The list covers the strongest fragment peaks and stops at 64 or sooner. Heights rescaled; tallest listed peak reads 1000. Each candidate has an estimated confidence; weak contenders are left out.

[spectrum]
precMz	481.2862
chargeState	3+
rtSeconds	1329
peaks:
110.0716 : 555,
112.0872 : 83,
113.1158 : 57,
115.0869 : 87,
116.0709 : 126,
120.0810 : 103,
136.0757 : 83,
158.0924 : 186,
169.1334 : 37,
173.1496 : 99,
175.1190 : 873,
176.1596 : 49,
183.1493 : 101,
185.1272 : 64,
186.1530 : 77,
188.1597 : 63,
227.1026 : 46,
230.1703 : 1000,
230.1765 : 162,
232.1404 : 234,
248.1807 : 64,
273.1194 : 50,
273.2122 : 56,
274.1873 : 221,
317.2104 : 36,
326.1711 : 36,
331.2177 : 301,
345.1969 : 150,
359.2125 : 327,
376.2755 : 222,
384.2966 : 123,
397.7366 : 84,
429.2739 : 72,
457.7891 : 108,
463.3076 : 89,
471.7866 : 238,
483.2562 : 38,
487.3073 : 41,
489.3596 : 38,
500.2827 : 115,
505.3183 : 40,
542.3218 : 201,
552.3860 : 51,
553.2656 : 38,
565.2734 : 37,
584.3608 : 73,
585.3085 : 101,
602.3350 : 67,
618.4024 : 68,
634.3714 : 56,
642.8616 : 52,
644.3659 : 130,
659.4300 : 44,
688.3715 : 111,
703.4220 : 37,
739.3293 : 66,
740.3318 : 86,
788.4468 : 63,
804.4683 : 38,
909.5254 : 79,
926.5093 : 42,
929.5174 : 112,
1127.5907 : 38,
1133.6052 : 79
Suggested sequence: [+229.1629]-EPEK[+229.1629]PIDR
Estimated probability: 0.95
Modified residues: a TMT 6/10/11-plex tag on the N-terminus and a TMT 6/10/11-plex tag on K4
Calculated mass: 1440.8342 Da
Mass error: +1.8 ppm
Protein match: Histone deacetylase complex subunit SAP18 (SAP18, O00422)
Position in protein: 15-22
Species: Homo sapiens
Measured neutral mass: 1440.837 Da
Residues whose order the peaks leave open: P2-E3, P5-D7
Ion assignments: 175.1190 (y(1) +R), 500.2827 (y(4) +PID), 429.2739 (y(5)²⁺ +K[+229.1629]), 542.3218 (y(7)²⁺ +PE), 359.2125 (b(1) +[+229.1629]-E), 585.3085 (b(3) +PE), 471.7866 (b(4)²⁺ +K[+229.1629]), 634.3714 (b(7)²⁺ +PID), 158.0924 (y(1)-NH3), 273.1194 (y(2)-NH3), 483.2562 (y(4)-NH3), 331.2177 (a(1)), 326.1711 (int. PID), 584.3608 (int. PEK[+229.1629]), 909.5254 (int. PEK[+229.1629]PID), 112.0872 (Imm-R-NH3), 230.1703 (whole tag)

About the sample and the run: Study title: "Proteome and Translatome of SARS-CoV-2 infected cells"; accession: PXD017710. Organism(s): Homo sapiens. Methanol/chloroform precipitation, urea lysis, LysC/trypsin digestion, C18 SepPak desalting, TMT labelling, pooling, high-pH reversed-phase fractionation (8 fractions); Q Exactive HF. The enzyme used for digestion was trypsin. Fragmentation: HCD; instrument: Q Exactive HF.